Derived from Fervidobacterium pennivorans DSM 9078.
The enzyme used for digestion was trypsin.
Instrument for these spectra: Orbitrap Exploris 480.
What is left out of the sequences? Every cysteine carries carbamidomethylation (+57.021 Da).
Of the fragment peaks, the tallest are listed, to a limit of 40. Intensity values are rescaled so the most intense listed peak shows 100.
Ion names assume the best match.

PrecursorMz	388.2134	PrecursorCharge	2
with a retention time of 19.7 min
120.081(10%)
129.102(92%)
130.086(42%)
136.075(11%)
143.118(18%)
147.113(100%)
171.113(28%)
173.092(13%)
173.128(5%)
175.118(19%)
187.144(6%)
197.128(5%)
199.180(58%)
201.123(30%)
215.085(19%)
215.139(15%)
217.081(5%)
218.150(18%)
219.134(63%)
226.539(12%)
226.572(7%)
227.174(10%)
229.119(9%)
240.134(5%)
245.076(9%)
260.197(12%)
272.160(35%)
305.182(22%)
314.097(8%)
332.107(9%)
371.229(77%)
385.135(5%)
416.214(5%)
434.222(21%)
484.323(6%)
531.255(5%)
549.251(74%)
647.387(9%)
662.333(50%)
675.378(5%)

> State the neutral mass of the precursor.
In daltons, 774.412, from (m/z − 1.00728) × 2.

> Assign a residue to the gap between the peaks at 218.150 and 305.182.
That is a gap of 87.032, so it matches serine (S) (residue mass 87.032).

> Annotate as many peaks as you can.
147.113 [y1]; 218.150 [y2]; 305.182 [y3]; 434.222 [y4]; 549.251 [y5]; 662.333 [y6]; 227.174 [b2]; 129.102 [y1-H2O]; 130.086 [y1-NH3]; 201.123 [y2-NH3]; 416.214 [y4-H2O]; 199.180 [a2]; 217.081 [int(ES)]; 229.119 [int(LD)]; 245.076 [int(DE)]; 314.097 [int(DES-H2O)]; 332.107 [int(DES)]

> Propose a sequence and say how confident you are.
LLDESAK
Confidence: 99%

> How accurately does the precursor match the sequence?
The mass error is -0.1 ppm, as the calculated m/z is 388.2134.

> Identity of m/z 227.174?
The ion observed at m/z 227.174 is b2. It represents the first 2 residues (LL), charge 1+.

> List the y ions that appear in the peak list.
y1, y2, y3, y4, y5 and y6.

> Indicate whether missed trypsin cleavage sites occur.
Zero missed sites.